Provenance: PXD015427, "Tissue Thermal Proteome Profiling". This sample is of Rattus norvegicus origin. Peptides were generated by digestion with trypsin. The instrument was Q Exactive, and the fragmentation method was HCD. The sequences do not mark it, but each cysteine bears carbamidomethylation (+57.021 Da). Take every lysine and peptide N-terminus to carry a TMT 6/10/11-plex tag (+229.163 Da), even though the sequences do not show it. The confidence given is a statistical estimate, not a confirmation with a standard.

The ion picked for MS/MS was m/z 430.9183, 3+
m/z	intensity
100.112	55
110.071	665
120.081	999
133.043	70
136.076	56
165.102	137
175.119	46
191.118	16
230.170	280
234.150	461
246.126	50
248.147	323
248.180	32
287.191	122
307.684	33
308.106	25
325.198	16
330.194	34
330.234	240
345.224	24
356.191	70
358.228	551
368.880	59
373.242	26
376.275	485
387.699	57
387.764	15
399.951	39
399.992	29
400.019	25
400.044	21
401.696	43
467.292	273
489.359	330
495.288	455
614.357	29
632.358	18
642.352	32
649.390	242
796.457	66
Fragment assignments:
120.081 Imm-F
110.071 Imm-H
358.228 b2
376.275 y1
495.288 b3
489.359 y2
248.147 b3^2
230.170 tag ion
467.292 a3
649.390 y3
330.234 a2
287.191 b1
133.043 Imm-C(cam)
796.457 y4
401.696 b5^2
642.352 b4
614.357 a4
308.106 int(FC)
632.358 y3-NH3
325.198 y3^2
Matches:
1. GAHFCLK [99%]
Formula: C53[13C]8H97N13[15N]2O13S | Explained intensity: 80% | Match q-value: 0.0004 | Protein match: Dysferlin (Dysf, A0A0G2K7B6) | Neutral mass: 1289.733 Da